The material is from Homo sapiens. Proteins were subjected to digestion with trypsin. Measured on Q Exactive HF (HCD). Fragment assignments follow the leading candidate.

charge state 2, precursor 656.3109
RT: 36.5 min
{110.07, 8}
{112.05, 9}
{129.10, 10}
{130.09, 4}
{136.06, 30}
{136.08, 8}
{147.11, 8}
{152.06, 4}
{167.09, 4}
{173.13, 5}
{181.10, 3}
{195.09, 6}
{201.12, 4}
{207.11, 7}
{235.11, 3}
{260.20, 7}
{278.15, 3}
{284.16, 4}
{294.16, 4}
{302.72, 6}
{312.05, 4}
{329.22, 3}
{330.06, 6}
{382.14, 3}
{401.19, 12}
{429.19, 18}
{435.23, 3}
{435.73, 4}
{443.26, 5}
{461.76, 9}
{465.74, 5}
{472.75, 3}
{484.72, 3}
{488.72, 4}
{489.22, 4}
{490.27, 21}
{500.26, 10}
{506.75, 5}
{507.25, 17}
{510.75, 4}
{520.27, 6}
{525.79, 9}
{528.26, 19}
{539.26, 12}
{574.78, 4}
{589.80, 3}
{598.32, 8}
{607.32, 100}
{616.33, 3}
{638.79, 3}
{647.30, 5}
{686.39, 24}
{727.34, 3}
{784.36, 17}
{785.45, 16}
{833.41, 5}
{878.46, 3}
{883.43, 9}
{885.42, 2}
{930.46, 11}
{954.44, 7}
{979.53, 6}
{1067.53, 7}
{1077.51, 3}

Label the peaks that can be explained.
147.11 -> y1 +K, 260.20 -> y2 +I, 727.34 -> y6, 784.36 -> y7 +G, 883.43 -> y8 +V, 510.75 -> y9 2+ +H, 1077.51 -> y10 +G, 539.26 -> y10 2+, 574.78 -> y11 2+ +A, 235.11 -> b2 +YA, 429.19 -> b4 +GH, 528.26 -> b5 +V, 885.42 -> b9, 129.10 -> y1-H2O, 130.09 -> y1-NH3, 329.22 -> y3-H3PO4, 443.26 -> y4-H3PO4, 686.39 -> y7-H3PO4, 785.45 -> y8-H3PO4, 461.76 -> y9-H3PO4 2+, 979.53 -> y10-H3PO4, 490.27 -> y10-H3PO4 2+, 525.79 -> y11-H3PO4 2+, 954.44 -> b10-H3PO4, 1067.53 -> b11-H3PO4, 207.11 -> a2, 401.19 -> a4, 500.26 -> a5, 607.32 -> p-H3PO4 2+, 647.30 -> p-H2O 2+, 167.09 -> int(GH-CO), 195.09 -> int(GH), 294.16 -> int(GHV), 110.07 -> imm(H), 136.08 -> imm(Y)

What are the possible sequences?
{"YAGHVGSVNS(ph)IK": "99%"}

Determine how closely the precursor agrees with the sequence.
theoretical_mz=656.3083; error=+4.0 ppm.